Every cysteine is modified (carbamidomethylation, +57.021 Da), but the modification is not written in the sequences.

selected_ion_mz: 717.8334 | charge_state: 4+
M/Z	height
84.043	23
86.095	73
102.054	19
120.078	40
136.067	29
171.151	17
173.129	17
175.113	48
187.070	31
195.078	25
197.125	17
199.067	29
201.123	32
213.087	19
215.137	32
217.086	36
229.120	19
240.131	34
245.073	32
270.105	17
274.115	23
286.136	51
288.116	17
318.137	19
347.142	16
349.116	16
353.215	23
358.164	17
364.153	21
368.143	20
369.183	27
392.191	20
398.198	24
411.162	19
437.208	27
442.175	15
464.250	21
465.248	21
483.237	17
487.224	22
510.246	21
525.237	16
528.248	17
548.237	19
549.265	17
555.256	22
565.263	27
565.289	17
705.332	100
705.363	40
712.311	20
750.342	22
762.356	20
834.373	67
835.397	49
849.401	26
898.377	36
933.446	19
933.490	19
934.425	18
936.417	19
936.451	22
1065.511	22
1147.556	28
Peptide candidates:
1. EGVITVEDGTGLEDELDVVEGM[Oxidation]QFDR - 0.90
PTMs: oxidation on M22
Molecular formula: C120H190N30O49S
Monoisotopic mass: 2867.3019 Da
Mass error: +0.9 ppm
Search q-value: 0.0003
Measured neutral mass: 2867.304 Da
Order not fixed by the main ion series: E1-G2, I4-T10, G11-V19, E20-G21, F24-R26
Fragment ions: 84.043 (imm. E-H2O), 86.095 (imm. L/I), 102.054 (a1), 120.078 (imm. F), 187.070 (b2), 286.136 (b3), 437.208 (y3), 548.237 (y4-NH3), 565.263 (y4), 712.311 (y5), 834.373 (y7-CH4SO), 898.377 (y7), 934.425 (y16^2)

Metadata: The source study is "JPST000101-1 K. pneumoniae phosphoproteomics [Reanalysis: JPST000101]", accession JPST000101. The sample comes from Klebsiella pneumoniae. Phosphoproteomics of bacteria using a phosphopeptide enrichment protocol designed to identify over 1000 phosphopeptides from a single bacterial sample, used to define serine/threonine phosphorylation motifs. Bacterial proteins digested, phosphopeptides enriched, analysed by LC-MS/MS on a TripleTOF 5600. Experimental condition: extract: phosphopeptide enrichment. The peptides come from proteins digested with trypsin. Instrument for these spectra: TripleTOF 5600.